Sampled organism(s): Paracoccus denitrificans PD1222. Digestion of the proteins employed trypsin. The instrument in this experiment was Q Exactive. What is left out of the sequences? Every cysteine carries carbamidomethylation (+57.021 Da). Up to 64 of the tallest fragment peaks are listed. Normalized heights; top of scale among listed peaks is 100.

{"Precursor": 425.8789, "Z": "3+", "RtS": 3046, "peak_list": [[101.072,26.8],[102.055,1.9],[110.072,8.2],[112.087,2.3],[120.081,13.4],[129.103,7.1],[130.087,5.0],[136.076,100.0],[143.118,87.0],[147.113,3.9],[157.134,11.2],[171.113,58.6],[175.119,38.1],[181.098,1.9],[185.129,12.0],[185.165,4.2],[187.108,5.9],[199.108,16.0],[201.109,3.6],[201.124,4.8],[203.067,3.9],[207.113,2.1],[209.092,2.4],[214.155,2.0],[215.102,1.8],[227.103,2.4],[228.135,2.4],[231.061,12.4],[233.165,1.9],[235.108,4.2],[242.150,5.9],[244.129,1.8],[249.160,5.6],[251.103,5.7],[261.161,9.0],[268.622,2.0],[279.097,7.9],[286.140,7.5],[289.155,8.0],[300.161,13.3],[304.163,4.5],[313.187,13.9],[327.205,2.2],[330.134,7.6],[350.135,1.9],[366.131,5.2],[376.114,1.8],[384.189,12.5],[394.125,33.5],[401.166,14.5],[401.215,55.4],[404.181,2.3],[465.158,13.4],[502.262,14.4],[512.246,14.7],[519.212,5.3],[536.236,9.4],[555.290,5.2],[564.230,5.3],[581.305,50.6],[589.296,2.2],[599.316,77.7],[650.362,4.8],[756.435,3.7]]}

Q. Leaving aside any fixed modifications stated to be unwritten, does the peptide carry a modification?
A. No.

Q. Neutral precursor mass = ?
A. With 1.00728 as the proton mass, (m/z − 1.00728) × 3 = 1274.615 Da.

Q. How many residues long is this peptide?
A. 11 amino acid residues.

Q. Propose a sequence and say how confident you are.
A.
#1 AVDDYIPTPER	99%

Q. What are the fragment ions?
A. 175.119 = y(1) +R, 304.163 = y(2) +E, 401.215 = y(3) +P, 201.109 = y(3)^2, 502.262 = y(4) +T, 599.316 = y(5) +P, 300.161 = y(5)^2, 171.113 = b(2) +AV, 286.140 = b(3) +D, 401.166 = b(4) +D, 564.230 = b(5) +Y, 384.189 = y(3)-NH3, 581.305 = y(5)-H2O, 143.118 = a(2), 536.236 = a(5), 181.098 = internal-PT-H2O, 187.108 = internal-VD-CO, 199.108 = internal-PT, 203.067 = internal-DD-CO, 209.092 = internal-PE-H2O, 215.102 = internal-VD, 227.103 = internal-PE, 231.061 = internal-DD, 251.103 = internal-DY-CO, 279.097 = internal-DY, 394.125 = internal-DDY, 102.055 = Imm-E, 112.087 = Imm-R-NH3, 136.076 = Imm-Y

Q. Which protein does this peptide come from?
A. Elongation factor Tu (tuf1, A1B002), residues 192 to 202.